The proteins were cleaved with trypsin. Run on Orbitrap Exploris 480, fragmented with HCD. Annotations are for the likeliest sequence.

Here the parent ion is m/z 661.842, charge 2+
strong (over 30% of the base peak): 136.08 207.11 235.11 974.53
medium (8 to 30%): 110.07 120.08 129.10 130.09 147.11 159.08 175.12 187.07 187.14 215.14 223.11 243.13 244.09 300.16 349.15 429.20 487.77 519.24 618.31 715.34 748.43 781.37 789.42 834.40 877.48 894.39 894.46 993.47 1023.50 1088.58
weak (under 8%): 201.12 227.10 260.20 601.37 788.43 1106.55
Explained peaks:
y1 147.11
y2 260.20
y5 601.37
y6 748.43
y7 877.48
y8 974.53
y8++ 487.77
y9 1088.58
b2 235.11
b3 349.15
y1-H2O 129.10
y1-NH3 130.09
a2 207.11
int(PE) 227.10
int(PEFNNL) 715.34
Imm-F 120.08
Imm-Y 136.08
Proposed peptide: YANPEFNNLIK (firm, 99%)
Molecular formula: C61H91N15O18
Theoretical neutral mass: 1321.6667 Da
Share of listed intensity explained: 59%
Order not shown by the fragments: Y1-A2, N7-L9